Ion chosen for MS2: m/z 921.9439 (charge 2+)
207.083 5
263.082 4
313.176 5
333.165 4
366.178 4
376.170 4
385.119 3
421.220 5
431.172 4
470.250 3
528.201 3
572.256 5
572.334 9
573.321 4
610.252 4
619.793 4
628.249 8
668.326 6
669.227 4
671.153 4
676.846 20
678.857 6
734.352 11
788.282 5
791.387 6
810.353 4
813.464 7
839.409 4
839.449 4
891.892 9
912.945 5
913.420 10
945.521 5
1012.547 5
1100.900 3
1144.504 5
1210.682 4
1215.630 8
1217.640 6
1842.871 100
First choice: MMLDHC[Carbamidomethyl]LELQLFHR (very strong, 99%)
Mods: carbamidomethylation on C6; Chemical formula: C80H127N23O21S3; Theoretical neutral mass: 1841.8739 Da; Mass error: -0.4 ppm; Cleavages seen: 8 of 13; Organism: Mus musculus; Measured neutral mass: 1841.873 Da; Order not fixed by the main ion series: L7-E8, L11-R14
Peaks accounted for:
207.083 5 unknown
263.082 4 b2
313.176 5 unknown
333.165 4 unknown
366.178 4 internal-LDH
376.170 4 b3
385.119 3 unknown
421.220 5 unknown
431.172 4 unknown
470.250 3 unknown
528.201 3 unknown
572.256 5 b9 2+
572.334 9 y4
573.321 4 unknown
610.252 4 b5-H2O
619.793 4 unknown
628.249 8 b5
668.326 6 y10-NH3 2+
669.227 4 unknown
671.153 4 unknown
676.846 20 y10 2+
678.857 6 unknown
734.352 11 y11 2+
788.282 5 b6
791.387 6 unknown
810.353 4 unknown
813.464 7 y6
839.409 4 unknown
839.449 4 unknown
891.892 9 unknown
912.945 5 parent-H2O 2+
913.420 10 parent-NH3 2+
945.521 5 unknown
1012.547 5 unknown
1100.900 3 unknown
1144.504 5 unknown
1210.682 4 unknown
1215.630 8 y9
1217.640 6 unknown
1842.871 100 parent

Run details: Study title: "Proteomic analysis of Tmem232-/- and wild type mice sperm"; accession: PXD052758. Sample species: Mus musculus. Sample conditions: material: sperm from caudal epididymis; time: 8 weeks old; multiplexed genotypes: Tmem232 knockout and wild type. The proteins had been digested by trypsin. Spectra were acquired on timsTOF Pro. The peak lists were processed by MaxQuant, which moves fragments of known charge to their 1+ m/z.